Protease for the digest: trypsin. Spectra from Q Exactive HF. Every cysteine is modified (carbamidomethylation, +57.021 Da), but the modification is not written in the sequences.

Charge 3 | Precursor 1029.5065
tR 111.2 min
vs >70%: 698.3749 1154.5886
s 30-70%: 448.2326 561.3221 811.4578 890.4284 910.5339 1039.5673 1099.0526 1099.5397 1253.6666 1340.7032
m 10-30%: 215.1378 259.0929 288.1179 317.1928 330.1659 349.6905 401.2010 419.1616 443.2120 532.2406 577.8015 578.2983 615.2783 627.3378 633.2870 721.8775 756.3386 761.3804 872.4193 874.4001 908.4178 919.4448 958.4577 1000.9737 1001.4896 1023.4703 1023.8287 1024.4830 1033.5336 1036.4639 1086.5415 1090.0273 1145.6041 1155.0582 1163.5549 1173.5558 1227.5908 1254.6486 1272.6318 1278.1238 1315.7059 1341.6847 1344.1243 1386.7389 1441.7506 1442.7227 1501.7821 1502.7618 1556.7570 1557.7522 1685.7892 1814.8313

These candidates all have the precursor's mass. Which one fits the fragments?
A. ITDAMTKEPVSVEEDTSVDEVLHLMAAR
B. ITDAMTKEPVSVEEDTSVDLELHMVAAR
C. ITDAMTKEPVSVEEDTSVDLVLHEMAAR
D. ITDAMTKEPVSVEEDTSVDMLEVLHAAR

Candidate A.

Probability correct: 99%
Peak assignments: 1154.5886 y10, 698.3749 y6, 890.4284 b8, 811.4578 y7, 1099.0526 y20++, 561.3221 y5, 448.2326 y4, 1340.7032 y12, 1253.6666 y11, 1039.5673 y9, 910.5339 y8, 1086.5415 b10, 1441.7506 y13, 1024.4830 b19++, 1278.1238 y23++, 401.2010 b4, 872.4193 b8-H2O, 1023.8287 prec-NH3+++, 1272.6318 b12, 1557.7522 y14 isotope, 1254.6486 b12-H2O, 908.4178 b17-H2O++, 1227.5908 y22++, 330.1659 b3, 1685.7892 y15, 215.1378 b2, 1556.7570 y14, 288.1179 int. TDA, 349.6905 y6++, 1000.9737 y18++, 615.2783 b6-H2O, 1155.0582 y21-NH3++, 627.3378 y11++, 317.1928 y3, 1814.8313 y16, 633.2870 b6, 1163.5549 y21++, 578.2983 b11-H2O++, 958.4577 b18-NH3++, 761.3804 b7, 259.0929 int. EE, 532.2406 b5, 443.2120 int. VDEV, 1090.0273 y20-H2O++, 577.8015 y10++